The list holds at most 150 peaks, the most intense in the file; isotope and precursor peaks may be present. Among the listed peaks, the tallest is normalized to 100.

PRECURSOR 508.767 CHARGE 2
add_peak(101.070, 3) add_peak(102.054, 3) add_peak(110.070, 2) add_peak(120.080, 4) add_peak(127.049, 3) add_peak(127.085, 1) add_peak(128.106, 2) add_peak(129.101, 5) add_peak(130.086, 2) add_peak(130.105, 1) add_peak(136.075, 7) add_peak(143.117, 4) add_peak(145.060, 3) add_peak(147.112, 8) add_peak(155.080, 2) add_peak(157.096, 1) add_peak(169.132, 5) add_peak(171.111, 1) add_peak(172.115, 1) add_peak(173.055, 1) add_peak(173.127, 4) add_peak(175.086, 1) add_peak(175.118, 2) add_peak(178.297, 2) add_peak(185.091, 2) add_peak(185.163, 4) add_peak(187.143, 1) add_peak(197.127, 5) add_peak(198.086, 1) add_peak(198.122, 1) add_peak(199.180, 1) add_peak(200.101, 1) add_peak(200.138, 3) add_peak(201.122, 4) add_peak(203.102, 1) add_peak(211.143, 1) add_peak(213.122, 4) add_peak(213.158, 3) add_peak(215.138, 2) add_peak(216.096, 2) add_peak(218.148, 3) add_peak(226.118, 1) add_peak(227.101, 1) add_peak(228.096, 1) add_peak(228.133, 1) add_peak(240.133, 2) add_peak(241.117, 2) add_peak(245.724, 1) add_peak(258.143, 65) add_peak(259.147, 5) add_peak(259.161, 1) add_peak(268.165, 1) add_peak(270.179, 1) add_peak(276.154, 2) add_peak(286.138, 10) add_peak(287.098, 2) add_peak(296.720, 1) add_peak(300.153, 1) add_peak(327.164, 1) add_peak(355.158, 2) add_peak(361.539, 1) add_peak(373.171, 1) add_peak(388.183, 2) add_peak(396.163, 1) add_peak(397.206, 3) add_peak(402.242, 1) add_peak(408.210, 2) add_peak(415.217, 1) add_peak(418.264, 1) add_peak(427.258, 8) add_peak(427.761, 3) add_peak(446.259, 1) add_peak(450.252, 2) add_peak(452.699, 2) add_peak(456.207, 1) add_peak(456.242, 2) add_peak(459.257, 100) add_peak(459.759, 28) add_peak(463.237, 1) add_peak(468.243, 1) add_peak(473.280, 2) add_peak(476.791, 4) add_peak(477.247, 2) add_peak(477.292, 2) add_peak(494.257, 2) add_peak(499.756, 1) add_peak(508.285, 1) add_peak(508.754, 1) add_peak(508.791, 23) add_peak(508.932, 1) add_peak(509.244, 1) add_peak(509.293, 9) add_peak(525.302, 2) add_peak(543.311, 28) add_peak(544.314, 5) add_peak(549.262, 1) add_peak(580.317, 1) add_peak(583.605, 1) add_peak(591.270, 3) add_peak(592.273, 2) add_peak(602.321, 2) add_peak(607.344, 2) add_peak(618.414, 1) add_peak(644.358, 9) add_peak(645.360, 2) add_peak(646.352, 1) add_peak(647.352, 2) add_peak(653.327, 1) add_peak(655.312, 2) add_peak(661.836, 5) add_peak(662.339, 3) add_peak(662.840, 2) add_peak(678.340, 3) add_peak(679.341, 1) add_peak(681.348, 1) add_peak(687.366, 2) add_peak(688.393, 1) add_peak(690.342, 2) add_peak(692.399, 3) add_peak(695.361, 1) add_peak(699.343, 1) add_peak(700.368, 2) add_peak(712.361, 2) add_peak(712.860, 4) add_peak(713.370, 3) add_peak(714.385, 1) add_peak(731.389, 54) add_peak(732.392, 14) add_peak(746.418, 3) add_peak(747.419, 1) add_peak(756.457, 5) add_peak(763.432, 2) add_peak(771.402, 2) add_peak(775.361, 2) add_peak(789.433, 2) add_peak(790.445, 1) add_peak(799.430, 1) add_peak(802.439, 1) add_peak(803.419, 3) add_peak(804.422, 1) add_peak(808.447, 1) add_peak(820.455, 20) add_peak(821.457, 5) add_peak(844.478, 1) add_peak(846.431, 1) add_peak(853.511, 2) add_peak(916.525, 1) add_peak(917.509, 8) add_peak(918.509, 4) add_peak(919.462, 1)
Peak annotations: 147.112 [y1 +K]; 276.154 [y2 +E]; 446.259 [y4 +GL]; 543.311 [y5 +P]; 644.358 [y6 +T]; 731.389 [y7 +S]; 844.478 [y8 +L]; 173.055 [b1 +[Carbamidomethyl]-D]; 286.138 [b2 +L]; 373.171 [b3 +S]; 129.101 [y1-H2O]; 130.086 [y1-NH3]; 525.302 [y5-H2O]; 355.158 [b3-H2O]; 456.207 [b4-H2O]; 145.060 [a1]; 258.143 [a2]; 499.756 [p-H2O^2]; 268.165 [int. PGL]; 300.153 [int. GLE]; 397.206 [int. PGLE]; 102.054 [imm(E)]; 130.105 [y1-H2O M+1]; 259.147 [a2 M+1]; 544.314 [y5 M+1]; 645.360 [y6 M+1]; 732.392 [y7 M+1]
First choice: [Carbamidomethyl]-DLSTPGLEK
Reliability: 80%
Lower-ranked matches: D[Carbamidomethyl]LSTPGLEK, 10%
Organism: Homo sapiens

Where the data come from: Biological source: Homo sapiens. Digestion enzyme: trypsin. Recorded with HCD fragmentation (instrument: Orbitrap Fusion Lumos).